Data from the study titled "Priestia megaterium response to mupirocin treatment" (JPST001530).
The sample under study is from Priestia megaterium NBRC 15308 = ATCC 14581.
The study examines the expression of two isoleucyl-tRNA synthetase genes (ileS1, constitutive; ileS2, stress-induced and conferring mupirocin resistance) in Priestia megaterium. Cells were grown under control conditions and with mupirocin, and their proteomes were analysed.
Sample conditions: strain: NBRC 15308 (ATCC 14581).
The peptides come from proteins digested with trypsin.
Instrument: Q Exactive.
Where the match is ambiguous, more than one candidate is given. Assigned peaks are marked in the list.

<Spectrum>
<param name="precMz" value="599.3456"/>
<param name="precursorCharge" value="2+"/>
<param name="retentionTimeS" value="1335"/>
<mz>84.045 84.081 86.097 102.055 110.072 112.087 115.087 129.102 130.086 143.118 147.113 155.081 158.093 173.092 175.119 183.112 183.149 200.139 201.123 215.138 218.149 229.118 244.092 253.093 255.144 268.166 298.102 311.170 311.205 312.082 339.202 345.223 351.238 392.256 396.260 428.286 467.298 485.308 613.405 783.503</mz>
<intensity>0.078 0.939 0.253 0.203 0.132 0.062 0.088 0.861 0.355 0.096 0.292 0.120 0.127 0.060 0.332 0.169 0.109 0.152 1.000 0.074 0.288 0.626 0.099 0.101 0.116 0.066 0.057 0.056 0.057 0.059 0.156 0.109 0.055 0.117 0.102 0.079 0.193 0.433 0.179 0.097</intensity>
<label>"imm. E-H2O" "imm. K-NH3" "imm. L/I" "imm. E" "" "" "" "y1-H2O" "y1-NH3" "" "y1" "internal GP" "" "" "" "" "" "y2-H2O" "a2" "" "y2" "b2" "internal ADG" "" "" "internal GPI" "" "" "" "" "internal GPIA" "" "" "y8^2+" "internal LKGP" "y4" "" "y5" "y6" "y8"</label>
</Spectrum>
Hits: {"VEADGLKGPIAK": "high, 99%"}
Mods: none; Theoretical neutral mass: 1196.6765 Da; Mass error: +0.1 ppm; Matched intensity: 76%; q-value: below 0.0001; Source protein: Aspartate--tRNA(Asp/Asn) ligase (aspS, A0A0B6A969); Location: 360-371; Species: Priestia megaterium